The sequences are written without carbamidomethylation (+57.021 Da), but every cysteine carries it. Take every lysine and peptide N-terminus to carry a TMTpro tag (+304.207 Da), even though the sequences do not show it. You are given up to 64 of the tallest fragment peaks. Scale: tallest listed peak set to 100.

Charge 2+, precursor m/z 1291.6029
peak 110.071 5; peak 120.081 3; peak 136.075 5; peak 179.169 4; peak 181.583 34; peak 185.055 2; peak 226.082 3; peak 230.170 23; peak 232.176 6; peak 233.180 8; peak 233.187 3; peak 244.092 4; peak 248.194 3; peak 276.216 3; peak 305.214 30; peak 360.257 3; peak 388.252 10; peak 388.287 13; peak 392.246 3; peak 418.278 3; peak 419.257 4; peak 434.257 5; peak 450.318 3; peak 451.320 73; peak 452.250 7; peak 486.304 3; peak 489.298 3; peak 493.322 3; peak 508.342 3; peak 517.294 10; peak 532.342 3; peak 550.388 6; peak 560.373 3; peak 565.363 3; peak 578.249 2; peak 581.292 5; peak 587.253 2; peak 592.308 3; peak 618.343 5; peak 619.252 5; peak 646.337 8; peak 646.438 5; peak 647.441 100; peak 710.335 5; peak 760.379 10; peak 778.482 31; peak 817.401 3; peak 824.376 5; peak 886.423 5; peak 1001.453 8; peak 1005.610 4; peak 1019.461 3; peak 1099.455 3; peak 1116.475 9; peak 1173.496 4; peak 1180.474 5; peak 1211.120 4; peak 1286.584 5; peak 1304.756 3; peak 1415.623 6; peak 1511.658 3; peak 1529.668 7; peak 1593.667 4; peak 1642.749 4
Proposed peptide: M[+15.9949]EENGS[+79.9663]DDGLENIMPVK (confidence 0.99)
Modified residues: oxidation on M1 and phosphorylation on S6 | Mass error: -1.0 ppm | Intensity explained: 58% | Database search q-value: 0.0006 | Protein match: Putative E3 ubiquitin-protein ligase protein PFF1365c (PFF1365c, C6KTB7) | Observed mass: 2581.191 Da
Fragment ions: {"internal EN-H2O": 226.082, "internal EN": 244.092, "intact tag": 305.214, "y1": 451.320, "b1": 452.250, "b2-CH4SO": 517.294, "y2": 550.388, "b2": 581.292, "b3-CH4SO": 646.337, "y3": 647.441, "b3": 710.335, "b4-CH4SO": 760.379, "y4": 778.482, "b5-CH4SO": 817.401, "b4": 824.376, "y15++": 1001.453, "y6": 1005.610, "b8-H3PO4": 1180.474, "y9": 1304.756, "b12-H3PO4": 1593.667}

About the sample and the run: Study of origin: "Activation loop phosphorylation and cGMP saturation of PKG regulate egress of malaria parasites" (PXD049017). Organism(s): Plasmodium falciparum 3D7. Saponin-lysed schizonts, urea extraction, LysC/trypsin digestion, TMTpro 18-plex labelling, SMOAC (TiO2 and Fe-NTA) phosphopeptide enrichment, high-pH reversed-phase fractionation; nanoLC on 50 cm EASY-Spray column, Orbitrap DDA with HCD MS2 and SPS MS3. The sample: strain: 3D7; material: schizonts; treatment: compound 2 for 2 h then washout for 15 min; extract: phosphopeptides (SMOAC TiO2 and Fe-NTA), high pH reversed-phase fraction; tmt mix: PKG-GFP control, pkg T695A and pkg T695E lines (rapamycin treated), 3 biological x 2 technical replicates; fraction: 4. The digesting enzyme was trypsin. Run on Orbitrap Eclipse, fragmented with HCD.